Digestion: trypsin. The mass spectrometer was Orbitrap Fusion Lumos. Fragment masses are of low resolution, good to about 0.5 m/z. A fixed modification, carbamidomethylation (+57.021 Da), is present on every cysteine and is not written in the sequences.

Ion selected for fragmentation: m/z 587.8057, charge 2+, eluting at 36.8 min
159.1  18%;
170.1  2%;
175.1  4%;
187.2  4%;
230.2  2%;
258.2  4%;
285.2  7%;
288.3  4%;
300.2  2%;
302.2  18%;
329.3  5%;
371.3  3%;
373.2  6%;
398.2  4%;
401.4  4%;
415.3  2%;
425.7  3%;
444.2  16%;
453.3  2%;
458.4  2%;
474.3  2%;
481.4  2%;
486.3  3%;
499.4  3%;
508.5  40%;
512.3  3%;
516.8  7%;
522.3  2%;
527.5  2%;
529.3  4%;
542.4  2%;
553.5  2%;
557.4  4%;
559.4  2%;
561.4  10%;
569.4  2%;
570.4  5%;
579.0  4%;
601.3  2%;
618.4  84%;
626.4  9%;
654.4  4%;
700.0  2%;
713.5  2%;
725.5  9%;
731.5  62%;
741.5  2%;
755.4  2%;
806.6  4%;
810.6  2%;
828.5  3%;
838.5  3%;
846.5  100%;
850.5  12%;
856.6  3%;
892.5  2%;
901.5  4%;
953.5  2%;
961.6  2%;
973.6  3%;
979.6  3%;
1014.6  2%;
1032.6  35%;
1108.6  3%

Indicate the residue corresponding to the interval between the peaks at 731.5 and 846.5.
Delta = 115.0; match: aspartate (D) (residue mass 115.0).

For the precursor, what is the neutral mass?
1173.597 Da; that is (m/z − 1.00728) times 2.

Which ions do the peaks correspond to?
175.1 is y1, 288.3 is y2, 401.4 is y3, 561.4 is y4, 618.4 is y5, 731.5 is y6, 846.5 is y7, 1032.6 is y8, 329.3 is b3, 444.2 is b4, 557.4 is b5, 601.3 is y5-NH3, 713.5 is y6-H2O, 828.5 is y7-H2O, 1014.6 is y8-H2O, 529.3 is a5, 159.1 is immonium W

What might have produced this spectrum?
AAWDIGCIIR
Confidence in the match: confident
Other candidates: none found

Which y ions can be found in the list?
y1, y2, y3, y4, y5, y6, y7 and y8.

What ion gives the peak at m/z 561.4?
The signal at m/z 561.4 corresponds to y4, namely the last 4 residues (CIIR), charge 1+.